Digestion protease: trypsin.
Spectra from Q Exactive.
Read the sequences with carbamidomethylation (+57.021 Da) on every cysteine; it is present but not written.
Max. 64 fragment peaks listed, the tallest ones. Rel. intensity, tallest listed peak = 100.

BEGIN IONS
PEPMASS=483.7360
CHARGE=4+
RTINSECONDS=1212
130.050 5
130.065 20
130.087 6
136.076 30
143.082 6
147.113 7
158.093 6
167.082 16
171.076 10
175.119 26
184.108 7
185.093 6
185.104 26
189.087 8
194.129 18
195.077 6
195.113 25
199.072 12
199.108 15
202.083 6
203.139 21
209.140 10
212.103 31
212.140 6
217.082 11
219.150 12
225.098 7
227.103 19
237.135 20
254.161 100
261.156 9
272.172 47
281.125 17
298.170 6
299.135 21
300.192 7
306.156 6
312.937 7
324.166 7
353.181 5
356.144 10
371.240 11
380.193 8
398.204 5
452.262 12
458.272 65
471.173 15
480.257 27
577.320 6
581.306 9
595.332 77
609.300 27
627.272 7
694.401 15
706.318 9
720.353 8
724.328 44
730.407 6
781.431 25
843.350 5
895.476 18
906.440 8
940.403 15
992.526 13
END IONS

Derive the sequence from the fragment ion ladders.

Given a precursor m/z of 483.7360 and a charge of 4+, the neutral mass equals 1930.915 Da.

y ions read from the C-terminal end; the starting point is water plus a proton (19.018):
y1 175.119: +156.101 = R
y2 272.172: +97.053 = P
y3 371.240: +99.068 = V
y4 458.272: +87.032 = S
y5 595.332: +137.060 = H
y6 694.401: +99.069 = V
y7 781.431: +87.030 = S
y8 895.476: +114.045 = N
y9 992.526: +97.050 = P
From the end of the y ladder to the whole peptide (MH+): 939.40 = a stretch of undetermined residues

Beginning at a proton (1.007), read the b ions from the N-terminus:
b2 254.161: +253.154 = a gap (could be P + R, in either order)
b4 480.257: +226.096 = a gap (could be E + P, in either order)
b5 609.300: +129.043 = E
b6 724.328: +115.028 = D
b8 940.403: +216.075 = a gap (could be D + T, or E + S, in either order)

Combined: [253.154][226.096]ED[216.075]PNSVHSVPR. These steps give only the mass of each gap.

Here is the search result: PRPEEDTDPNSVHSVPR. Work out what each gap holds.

253.154 = PR (calculated 253.154)
226.096 = PE (calculated 226.095)
216.075 = TD (calculated 216.075)
The whole peptide comes to 1930.913 Da, against 1930.915 measured.

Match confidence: 0.99
Peak assignments:
| m/z | ion |
|---|---|
| 158.093 | y1-NH3 |
| 175.119 | y1 |
| 184.108 | internal-PN-CO |
| 189.087 | internal-DT-CO |
| 199.072 | internal-DT-H2O |
| 199.108 | internal-PE-CO |
| 202.083 | internal-NS |
| 212.103 | internal-PN |
| 217.082 | internal-DT |
| 225.098 | internal-HS |
| 227.103 | internal-PE |
| 237.135 | b2-NH3 |
| 254.161 | b2 |
| 272.172 | y2 |
| 281.125 | internal-PNS-H2O |
| 298.170 | y5++ |
| 299.135 | internal-PNS |
| 306.156 | internal-SVH-H2O |
| 324.166 | internal-SVH |
| 356.144 | internal-PEE |
| 371.240 | y3 |
| 398.204 | internal-PNSV |
| 452.262 | a4 |
| 458.272 | y4 |
| 471.173 | internal-PEED |
| 480.257 | b4 |
| 577.320 | y5-H2O |
| 581.306 | a5 |
| 595.332 | y5 |
| 609.300 | b5 |
| 694.401 | y6 |
| 706.318 | b6-H2O |
| 724.328 | b6 |
| 781.431 | y7 |
| 895.476 | y8 |
| 940.403 | b8 |
| 992.526 | y9 |